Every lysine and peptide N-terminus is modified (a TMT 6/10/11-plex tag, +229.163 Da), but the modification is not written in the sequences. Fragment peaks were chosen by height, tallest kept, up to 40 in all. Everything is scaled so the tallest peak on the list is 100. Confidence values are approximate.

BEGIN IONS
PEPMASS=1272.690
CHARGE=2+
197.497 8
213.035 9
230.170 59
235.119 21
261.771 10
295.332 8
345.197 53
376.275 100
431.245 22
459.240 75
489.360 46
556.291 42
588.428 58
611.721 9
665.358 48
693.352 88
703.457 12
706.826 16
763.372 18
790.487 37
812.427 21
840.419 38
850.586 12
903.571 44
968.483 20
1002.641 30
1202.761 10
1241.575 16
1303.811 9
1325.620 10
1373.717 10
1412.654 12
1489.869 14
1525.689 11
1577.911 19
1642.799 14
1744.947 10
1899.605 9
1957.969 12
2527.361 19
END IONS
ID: DNPHFQSGETSIVISDVLK
Match probability: 0.99
Modified residues: only the fixed ones | Elemental formula: C107[13C]8H184N26[15N]2O36 | Calculated mass: 2543.3637 Da | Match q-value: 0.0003 | Protein's organism: Canis lupus | Neutral mass: 2543.365 Da
Assignments: 230.170 cleaved tag; 235.119 int(PH); 345.197 b1; 376.275 y1; 431.245 a2; 459.240 b2; 489.360 y2; 556.291 b3; 588.428 y3; 665.358 a4; 693.352 b4; 703.457 y4; 790.487 y5; 812.427 a5; 840.419 b5; 903.571 y6; 968.483 b6; 1002.641 y7; 1202.761 y9; 1241.575 b9; 1303.811 y10; 1489.869 y12

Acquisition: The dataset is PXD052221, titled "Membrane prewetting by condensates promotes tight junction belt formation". The biological material was derived from Canis lupus familiaris. Sample details: strain: MDCK-II. Proteolysis: trypsin. What were the spectra measured on? Orbitrap Fusion Lumos.